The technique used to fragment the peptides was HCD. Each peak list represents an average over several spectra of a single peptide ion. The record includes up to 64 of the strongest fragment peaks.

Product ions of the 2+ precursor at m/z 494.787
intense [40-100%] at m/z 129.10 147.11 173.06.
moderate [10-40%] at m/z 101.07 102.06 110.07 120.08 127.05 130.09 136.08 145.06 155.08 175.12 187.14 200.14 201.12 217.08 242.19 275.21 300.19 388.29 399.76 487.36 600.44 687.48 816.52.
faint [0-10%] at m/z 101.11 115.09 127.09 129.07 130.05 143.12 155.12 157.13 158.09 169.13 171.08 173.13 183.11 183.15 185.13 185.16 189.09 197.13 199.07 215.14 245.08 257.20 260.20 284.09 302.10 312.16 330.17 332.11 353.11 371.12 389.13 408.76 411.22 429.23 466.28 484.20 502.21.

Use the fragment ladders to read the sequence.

The precursor at m/z 494.787, charge 2+, has a neutral mass of 987.559 Da.

Reading from the C-terminal end, the y series starts at water plus a proton (19.018):
y1 147.11: +128.09 = K
y2 275.21: +128.10 = K
y3 388.29: +113.08 = L/I
y4 487.36: +99.07 = V
y5 600.44: +113.08 = L/I
y6 687.48: +87.04 = S
y7 816.52: +129.04 = E
Step from the final y ion to the whole peptide (MH+): 172.05 = tentatively D + G, order unknown

b ions: N-terminus first, starting mass one proton (1.007):
b2 173.06: +172.05 = tentatively D + G, order unknown
b3 302.10: +129.04 = E
b4 389.13: +87.03 = S
b5 502.21: +113.08 = L/I

Sequence with mass gaps: [172.05]ESLVLKK. Leu and Ile weigh the same, so both are written L.

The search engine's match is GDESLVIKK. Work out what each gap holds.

GD weighs 172.048, for the gap of 172.05.
The whole peptide comes to 987.560 Da, against 987.559 measured.

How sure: 99%
Annotation: 101.11 [Imm-K], 102.06 [Imm-E], 129.10 [y1-H2O], 130.09 [y1-NH3], 145.06 [a2], 147.11 [y1], 173.06 [b2], 257.20 [y2-H2O], 275.21 [y2], 284.09 [b3-H2O], 300.19 [internal-SLV], 302.10 [b3], 312.16 [internal-ESL-H2O], 330.17 [internal-ESL], 332.11 [internal-DES], 371.12 [b4-H2O], 388.29 [y3], 389.13 [b4], 399.76 [y7-H2O^2], 408.76 [y7^2], 429.23 [internal-ESLV], 466.28 [y8^2], 484.20 [b5-H2O], 487.36 [y4], 502.21 [b5], 600.44 [y5], 687.48 [y6], 816.52 [y7]